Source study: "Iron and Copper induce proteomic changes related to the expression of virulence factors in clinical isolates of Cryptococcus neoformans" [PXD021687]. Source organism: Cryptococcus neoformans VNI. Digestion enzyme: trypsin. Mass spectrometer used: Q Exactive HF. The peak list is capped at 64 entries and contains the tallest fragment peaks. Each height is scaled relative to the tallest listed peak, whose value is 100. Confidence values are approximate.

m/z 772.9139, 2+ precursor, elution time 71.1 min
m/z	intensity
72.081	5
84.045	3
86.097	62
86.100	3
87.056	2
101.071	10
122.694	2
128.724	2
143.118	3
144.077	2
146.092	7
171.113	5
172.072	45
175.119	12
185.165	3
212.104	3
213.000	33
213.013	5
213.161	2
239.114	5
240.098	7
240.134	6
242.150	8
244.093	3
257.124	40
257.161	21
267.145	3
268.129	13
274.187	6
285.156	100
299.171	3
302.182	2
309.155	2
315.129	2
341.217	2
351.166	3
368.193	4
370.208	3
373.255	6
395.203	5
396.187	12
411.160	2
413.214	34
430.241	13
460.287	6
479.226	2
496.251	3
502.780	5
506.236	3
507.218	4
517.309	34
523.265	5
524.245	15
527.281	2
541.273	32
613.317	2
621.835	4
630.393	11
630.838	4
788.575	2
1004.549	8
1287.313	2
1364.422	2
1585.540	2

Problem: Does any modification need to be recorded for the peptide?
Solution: Nope.

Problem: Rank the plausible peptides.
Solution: NGIQQPNYIGSVVR
Confidence: high, 99%

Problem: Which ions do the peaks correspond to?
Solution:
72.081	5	immonium V
84.045	3	immonium Q-NH3
86.097	62	immonium L/I
86.100	3	?
87.056	2	a1
101.071	10	immonium Q
122.694	2	?
128.724	2	?
143.118	3	internal GI-CO
144.077	2	a2
146.092	7	?
171.113	5	internal GI
172.072	45	b2
175.119	12	y1
185.165	3	?
212.104	3	internal PN
213.000	33	?
213.013	5	?
213.161	2	?
239.114	5	?
240.098	7	?
240.134	6	?
242.150	8	internal IQ
244.093	3	?
257.124	40	internal QQ
257.161	21	a3
267.145	3	b3-H2O
268.129	13	b3-NH3
274.187	6	y2
285.156	100	b3
299.171	3	internal GIQ
302.182	2	?
309.155	2	?
315.129	2	?
341.217	2	?
351.166	3	?
368.193	4	?
370.208	3	internal IQQ
373.255	6	y3
395.203	5	b4-H2O
396.187	12	b4-NH3
411.160	2	?
413.214	34	b4
430.241	13	?
460.287	6	y4
479.226	2	?
496.251	3	?
502.780	5	y9++
506.236	3	?
507.218	4	?
517.309	34	y5
523.265	5	b5-H2O
524.245	15	b5-NH3
527.281	2	?
541.273	32	b5
613.317	2	?
621.835	4	y11-H2O++
630.393	11	y6
630.838	4	y11++
788.575	2	?
1004.549	8	y9
1287.313	2	?
1364.422	2	?
1585.540	2	?

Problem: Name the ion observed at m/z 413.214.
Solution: It is b4 at m/z 413.214: the first 4 residues (NGIQ), charge 1+.

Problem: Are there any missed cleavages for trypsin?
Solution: Zero.

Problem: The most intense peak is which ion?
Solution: The signal at m/z 285.156 is annotated b3: the first 3 residues (NGI), charge 1+.